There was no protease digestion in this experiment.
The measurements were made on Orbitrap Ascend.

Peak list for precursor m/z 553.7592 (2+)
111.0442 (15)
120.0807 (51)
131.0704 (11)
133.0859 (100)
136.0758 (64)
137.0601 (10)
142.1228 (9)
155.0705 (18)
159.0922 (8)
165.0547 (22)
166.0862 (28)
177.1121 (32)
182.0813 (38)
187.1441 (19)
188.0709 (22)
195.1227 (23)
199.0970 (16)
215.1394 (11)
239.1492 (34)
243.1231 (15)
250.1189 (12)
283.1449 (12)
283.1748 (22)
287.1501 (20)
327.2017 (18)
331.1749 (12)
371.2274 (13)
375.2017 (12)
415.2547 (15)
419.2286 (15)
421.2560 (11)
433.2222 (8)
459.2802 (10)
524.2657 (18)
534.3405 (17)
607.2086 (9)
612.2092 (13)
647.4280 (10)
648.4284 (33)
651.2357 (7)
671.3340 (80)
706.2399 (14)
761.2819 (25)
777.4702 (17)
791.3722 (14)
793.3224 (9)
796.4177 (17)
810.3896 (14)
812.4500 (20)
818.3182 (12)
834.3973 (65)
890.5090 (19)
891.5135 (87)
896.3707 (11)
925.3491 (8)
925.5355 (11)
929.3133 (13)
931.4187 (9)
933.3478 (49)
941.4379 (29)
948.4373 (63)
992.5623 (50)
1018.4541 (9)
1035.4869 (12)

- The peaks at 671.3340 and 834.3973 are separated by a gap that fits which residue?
  Measured gap 163.0633 versus residue mass 163.0633: a match to tyrosine (Y).

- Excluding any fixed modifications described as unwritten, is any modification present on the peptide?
  No modifications to list.

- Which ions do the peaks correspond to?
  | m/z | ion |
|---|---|
| 166.0862 | y_1 +F |
| 524.2657 | y_4 +RAM |
| 671.3340 | y_5 +F |
| 834.3973 | y_6 +Y |
| 948.4373 | y_7 +N |
| 810.3896 | b_7 |
| 941.4379 | b_8 +M |
| 931.4187 | y_7-NH3 |
| 1018.4541 | y_8-NH3 |
| 120.0807 | immonium F |
| 136.0758 | immonium Y |

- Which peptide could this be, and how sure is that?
  ASNYFRAMF (confidence 99%)
Probable second peptide in the scan: ITNEILVRF/2 at m/z 552.82, with b_2 215.1394, y_3 421.2560, y_4 534.3405, y_5 647.4280, y_7 890.5090